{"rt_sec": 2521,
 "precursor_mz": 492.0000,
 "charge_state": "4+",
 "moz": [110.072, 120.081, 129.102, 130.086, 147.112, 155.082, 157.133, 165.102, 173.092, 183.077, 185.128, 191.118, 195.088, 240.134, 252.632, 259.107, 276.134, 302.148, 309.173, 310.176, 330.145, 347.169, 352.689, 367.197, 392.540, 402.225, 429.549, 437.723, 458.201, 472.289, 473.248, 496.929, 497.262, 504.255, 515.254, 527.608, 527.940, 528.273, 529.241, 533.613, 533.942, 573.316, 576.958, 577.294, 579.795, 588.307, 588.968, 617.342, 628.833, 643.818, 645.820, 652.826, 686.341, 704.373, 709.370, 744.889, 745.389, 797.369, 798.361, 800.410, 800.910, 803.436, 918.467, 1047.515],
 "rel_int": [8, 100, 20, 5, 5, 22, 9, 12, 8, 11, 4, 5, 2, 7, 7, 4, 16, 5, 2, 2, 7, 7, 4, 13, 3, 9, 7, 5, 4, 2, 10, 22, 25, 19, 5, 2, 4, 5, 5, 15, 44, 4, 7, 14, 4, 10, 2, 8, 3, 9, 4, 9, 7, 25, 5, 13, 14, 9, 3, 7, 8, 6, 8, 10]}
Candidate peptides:
1. [Acetyl]-DEVFGTVKEDVSLHGYK, probability 0.90
Theoretical neutral mass: 1963.9527 Da; Precursor mass error: +9.2 ppm; Share of listed intensity explained: 42%; Protein: Twinfilin-1 (TWF1, Q12792); Location: 119-135; Species: Homo sapiens; Residues whose order the peaks leave open: D1-V7
Ions assigned: imm H 110.072, imm F 120.081, y1-H2O+ 129.102, y1-NH3+ 130.086, y1+ 147.112, y4++ 252.632, y5++ 309.173, y2+ 310.176, y6++ 352.689, y3+ 367.197, y10+++ 392.540, y7++ 402.225, y4+ 504.255, b9-H2O++ 515.254, y10-NH3++ 579.795, y10++ 588.307, y5+ 617.342, y11-H2O++ 628.833, y6+ 704.373, y7+ 803.436, b8+ 918.467, b9+ 1047.515

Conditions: The sample analysed here came from Homo sapiens. Proteins were cut into peptides with trypsin. Tandem mass spectra were obtained by HCD.